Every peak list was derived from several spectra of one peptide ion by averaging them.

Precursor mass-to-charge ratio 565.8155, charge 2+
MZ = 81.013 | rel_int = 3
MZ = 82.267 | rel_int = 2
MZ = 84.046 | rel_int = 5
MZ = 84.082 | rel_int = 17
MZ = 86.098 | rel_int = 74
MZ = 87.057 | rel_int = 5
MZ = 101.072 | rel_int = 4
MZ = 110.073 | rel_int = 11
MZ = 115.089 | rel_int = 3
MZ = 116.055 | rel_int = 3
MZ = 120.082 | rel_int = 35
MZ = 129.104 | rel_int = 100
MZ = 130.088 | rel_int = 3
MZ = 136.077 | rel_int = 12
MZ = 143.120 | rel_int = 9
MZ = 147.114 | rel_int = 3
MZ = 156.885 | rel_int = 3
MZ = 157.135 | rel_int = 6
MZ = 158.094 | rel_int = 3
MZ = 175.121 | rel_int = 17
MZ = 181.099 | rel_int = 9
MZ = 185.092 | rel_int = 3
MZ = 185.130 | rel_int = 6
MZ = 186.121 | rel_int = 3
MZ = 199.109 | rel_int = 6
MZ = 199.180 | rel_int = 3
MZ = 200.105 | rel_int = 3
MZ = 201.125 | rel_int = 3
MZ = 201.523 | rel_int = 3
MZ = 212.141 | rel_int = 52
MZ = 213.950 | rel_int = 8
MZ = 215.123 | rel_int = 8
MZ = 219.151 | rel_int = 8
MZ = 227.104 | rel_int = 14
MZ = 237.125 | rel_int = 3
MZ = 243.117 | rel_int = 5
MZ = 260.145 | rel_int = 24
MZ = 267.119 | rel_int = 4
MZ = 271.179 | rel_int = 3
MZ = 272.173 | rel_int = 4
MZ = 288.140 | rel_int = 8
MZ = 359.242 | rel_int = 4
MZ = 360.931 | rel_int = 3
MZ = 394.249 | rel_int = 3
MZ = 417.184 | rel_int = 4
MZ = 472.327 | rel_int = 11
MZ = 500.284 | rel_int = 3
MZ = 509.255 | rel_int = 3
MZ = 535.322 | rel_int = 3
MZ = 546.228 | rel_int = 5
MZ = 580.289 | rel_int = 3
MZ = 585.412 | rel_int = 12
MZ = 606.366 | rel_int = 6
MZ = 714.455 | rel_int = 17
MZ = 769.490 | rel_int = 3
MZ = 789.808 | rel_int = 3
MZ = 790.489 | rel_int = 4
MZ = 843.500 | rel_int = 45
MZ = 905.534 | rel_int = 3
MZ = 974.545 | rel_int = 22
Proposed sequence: [+57.0215]-VMEEILALR
Estimated probability: 98%
Formula: C49H87N13O15S
Calculated mass: 1129.6165 Da
Bonds covered: 7 of 8
From protein: Oligopeptidase A (prlC, P27298)
Organism: Escherichia coli
Marked peaks: 84.046 immonium E-H2O; 86.098 immonium L/I; 129.104 a1; 157.135 LA-CO internal; 158.094 y1-NH3; 175.121 y1; 185.130 LA internal; 260.145 a2; 271.179 y2-NH3; 288.140 b2; 359.242 y3; 417.184 b3; 472.327 y4; 546.228 b4; 585.412 y5; 714.455 y6; 843.500 y7; 974.545 y8

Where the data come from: The sample under study is from Escherichia coli. Precursors were fragmented using HCD.